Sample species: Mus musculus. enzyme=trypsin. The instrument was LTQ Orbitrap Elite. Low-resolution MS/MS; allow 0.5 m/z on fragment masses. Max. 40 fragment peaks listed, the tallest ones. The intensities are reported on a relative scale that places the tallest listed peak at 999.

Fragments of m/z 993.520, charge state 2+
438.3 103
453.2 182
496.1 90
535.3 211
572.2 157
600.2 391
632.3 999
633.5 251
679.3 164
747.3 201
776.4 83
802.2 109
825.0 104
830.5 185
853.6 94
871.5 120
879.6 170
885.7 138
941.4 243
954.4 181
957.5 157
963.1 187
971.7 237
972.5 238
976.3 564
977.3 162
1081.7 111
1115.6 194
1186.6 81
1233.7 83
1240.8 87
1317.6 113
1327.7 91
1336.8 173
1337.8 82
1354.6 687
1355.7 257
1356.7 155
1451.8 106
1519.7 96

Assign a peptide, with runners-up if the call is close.
K[Label:13C(6)15N(2)]TQTTTMATGPEVPPPWK[Label:13C(6)15N(2)]
Match confidence: almost certain, 99%

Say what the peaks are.
438.3 = y3; 535.3 = y4; 632.3 = y5; 871.5 = b8; 954.4 = b9-H2O; 957.5 = y8; 972.5 = b9; 1115.6 = y10; 1186.6 = y11; 1317.6 = y12; 1336.8 = b13-H2O; 1337.8 = b13-H2O+i; 1354.6 = b13; 1355.7 = b13+i; 1451.8 = b14; 1519.7 = y14

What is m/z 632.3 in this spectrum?
The ion y5 gives the peak at m/z 632.3; it corresponds to the last 5 residues (PPPWK), charge 1+.